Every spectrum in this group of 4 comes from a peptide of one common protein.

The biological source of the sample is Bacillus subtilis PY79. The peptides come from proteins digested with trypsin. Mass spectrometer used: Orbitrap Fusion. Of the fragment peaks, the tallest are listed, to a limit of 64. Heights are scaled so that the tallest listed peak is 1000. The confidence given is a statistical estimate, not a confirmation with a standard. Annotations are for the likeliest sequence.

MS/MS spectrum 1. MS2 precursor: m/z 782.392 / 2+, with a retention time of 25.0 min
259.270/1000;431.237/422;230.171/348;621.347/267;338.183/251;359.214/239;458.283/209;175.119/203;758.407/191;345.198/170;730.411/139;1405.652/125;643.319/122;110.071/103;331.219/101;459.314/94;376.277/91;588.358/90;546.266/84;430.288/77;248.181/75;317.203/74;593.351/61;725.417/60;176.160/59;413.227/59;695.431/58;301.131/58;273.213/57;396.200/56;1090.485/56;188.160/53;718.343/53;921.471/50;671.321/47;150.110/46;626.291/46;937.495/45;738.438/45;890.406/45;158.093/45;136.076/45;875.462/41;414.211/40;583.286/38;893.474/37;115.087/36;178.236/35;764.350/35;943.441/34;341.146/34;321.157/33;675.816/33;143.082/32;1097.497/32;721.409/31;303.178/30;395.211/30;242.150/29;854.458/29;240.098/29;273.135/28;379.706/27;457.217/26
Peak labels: 110.071 -> immonium H; 136.076 -> immonium Y; 158.093 -> y1-NH3; 175.119 -> y1; 230.171 -> cleaved tag; 303.178 -> y2; 331.219 -> a1; 341.146 -> internal PN[Deamidated]Q; 359.214 -> b1; 413.227 -> y3-H2O; 414.211 -> y3-NH3; 430.288 -> a2; 431.237 -> y3; 458.283 -> b2; 546.266 -> y4; 593.351 -> a3; 621.347 -> b3; 626.291 -> y5-NH3; 643.319 -> y5; 730.411 -> a4; 758.407 -> b4; 893.474 -> a5; 921.471 -> b5; 943.441 -> y7
Candidate peptides:
#1 [TMT6plex]-EVYHYPN[Deamidated]QQR [0.99]

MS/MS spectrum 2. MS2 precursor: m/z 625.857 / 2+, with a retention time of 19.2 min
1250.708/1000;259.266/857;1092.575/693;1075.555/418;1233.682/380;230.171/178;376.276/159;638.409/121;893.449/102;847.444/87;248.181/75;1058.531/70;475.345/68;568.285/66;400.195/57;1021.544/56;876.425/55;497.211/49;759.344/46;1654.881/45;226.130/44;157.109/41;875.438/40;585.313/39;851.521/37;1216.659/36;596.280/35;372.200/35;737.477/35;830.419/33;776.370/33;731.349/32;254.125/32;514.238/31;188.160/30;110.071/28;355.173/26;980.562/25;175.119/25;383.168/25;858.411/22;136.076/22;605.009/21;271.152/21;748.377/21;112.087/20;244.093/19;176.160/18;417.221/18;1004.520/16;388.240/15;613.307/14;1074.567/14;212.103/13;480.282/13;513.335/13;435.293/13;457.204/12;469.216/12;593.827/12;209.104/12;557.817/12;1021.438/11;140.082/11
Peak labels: 112.087 -> immonium R-NH3; 136.076 -> immonium Y; 230.171 -> cleaved tag; 254.125 -> b2-NH3; 271.152 -> b2; 372.200 -> a3; 376.276 -> y1; 383.168 -> b3-NH3; 400.195 -> b3; 475.345 -> y2; 497.211 -> b4-NH3; 514.238 -> b4; 585.313 -> a5; 596.280 -> b5-NH3; 613.307 -> b5; 638.409 -> y3; 737.477 -> y4; 748.377 -> a6; 759.344 -> b6-NH3; 776.370 -> b6; 847.444 -> a7; 851.521 -> y5; 858.411 -> b7-NH3; 875.438 -> b7; 980.562 -> y6; 1250.708 -> prec
Candidate peptides:
#1 RNENVYVK[TMT6plex] [0.99]

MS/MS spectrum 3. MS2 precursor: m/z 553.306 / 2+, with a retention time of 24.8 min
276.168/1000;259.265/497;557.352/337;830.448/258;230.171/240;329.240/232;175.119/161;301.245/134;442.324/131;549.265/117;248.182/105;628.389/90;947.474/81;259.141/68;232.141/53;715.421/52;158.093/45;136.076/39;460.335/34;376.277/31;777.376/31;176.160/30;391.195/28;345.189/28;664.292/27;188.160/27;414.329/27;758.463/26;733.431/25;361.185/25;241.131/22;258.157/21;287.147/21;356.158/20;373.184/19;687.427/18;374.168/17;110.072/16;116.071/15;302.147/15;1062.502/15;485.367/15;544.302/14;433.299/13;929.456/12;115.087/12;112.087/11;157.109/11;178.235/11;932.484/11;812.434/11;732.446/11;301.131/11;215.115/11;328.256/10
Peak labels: 112.087 -> immonium R-NH3; 157.109 -> y1-H2O; 158.093 -> y1-NH3; 175.119 -> y1; 230.171 -> cleaved tag; 258.157 -> y2-H2O; 259.141 -> y2-NH3; 276.168 -> y2; 301.245 -> a1; 329.240 -> b1; 373.184 -> y3-H2O; 374.168 -> y3-NH3; 391.195 -> y3; 414.329 -> a2; 442.324 -> b2; 544.302 -> prec-H2O²⁺; 549.265 -> y5; 557.352 -> b3; 628.389 -> b4; 664.292 -> y6; 687.427 -> a5; 715.421 -> b5; 777.376 -> y7; 812.434 -> b6-H2O; 830.448 -> b6
Candidate peptides:
#1 [TMT6plex]-VIN[Deamidated]ASN[Deamidated]TR [0.99]

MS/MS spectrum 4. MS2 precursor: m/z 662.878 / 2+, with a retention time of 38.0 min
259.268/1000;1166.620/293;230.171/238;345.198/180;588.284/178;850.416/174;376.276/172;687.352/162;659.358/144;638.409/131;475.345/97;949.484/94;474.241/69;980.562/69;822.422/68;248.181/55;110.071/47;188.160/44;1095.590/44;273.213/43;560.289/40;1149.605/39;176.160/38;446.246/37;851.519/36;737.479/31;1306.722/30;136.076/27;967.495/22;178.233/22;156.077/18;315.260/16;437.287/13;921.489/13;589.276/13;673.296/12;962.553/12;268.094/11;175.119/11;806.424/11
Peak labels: 136.076 -> immonium Y; 230.171 -> cleaved tag; 345.198 -> b1; 376.276 -> y1; 446.246 -> a2; 474.241 -> b2; 475.345 -> y2; 560.289 -> a3; 588.284 -> b3; 638.409 -> y3; 659.358 -> a4; 687.352 -> b4; 737.479 -> y4; 822.422 -> a5; 850.416 -> b5; 851.519 -> y5; 921.489 -> a6; 949.484 -> b6; 962.553 -> y6-H2O; 980.562 -> y6
Candidate peptides:
#1 [TMT6plex]-N[Deamidated]ENVYVK[TMT6plex] [0.99]

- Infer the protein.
  Laccase (cotA, P07788).

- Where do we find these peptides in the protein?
  RNENVYVK (64-71), NENVYVK (65-71), EVYHYPNQQR (137-146), VINASNTR (254-261).

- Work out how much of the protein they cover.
  5%, that is 26 of 513 residues.